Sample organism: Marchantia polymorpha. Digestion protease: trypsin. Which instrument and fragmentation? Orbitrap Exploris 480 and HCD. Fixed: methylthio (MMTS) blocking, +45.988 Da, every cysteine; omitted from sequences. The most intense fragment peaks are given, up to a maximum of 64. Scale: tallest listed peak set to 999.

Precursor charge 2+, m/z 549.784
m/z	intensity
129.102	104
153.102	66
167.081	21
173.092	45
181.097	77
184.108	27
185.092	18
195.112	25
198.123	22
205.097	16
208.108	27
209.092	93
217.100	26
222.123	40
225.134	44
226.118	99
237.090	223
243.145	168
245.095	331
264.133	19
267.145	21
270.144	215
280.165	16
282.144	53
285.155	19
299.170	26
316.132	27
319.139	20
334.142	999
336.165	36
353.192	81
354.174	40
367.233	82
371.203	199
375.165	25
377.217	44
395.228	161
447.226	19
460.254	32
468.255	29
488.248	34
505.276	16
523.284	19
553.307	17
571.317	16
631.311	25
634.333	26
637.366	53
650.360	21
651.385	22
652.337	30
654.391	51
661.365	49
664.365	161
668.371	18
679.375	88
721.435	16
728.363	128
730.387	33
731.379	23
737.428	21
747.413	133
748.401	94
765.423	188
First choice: NKQPPSIPM(+15.99)A
Confidence in the match: confident, 99%
Modified residues: oxidation on M9; Molecular formula: C47H79N13O15S; Calculated mass: 1097.5539 Da; Intensity explained: 74%; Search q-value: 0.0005; Order not shown by the fragments: N1-K2, P5-S6, M9-A10
Peak assignments:
334.142 y3
245.095 int PM(+15.99)
237.090 y2
270.144 y3-CH4SO
371.203 b3
765.423 b7
243.145 b2
664.365 y7-CH4SO
395.228 int PPSI
747.413 b7-H2O
728.363 y7
226.118 b2-NH3
748.401 b7-NH3
353.192 b3-H2O
282.144 int PPS
173.092 y2-CH4SO
225.134 b2-H2O
354.174 b3-NH3
652.337 b6
468.255 b4
316.132 y3-H2O
634.333 b6-H2O
217.100 int PM(+15.99)-CO
631.311 y6
195.112 int PP
167.081 int PS-H2O
737.428 a7
264.133 int PPS-H2O
447.226 y4
185.092 int PS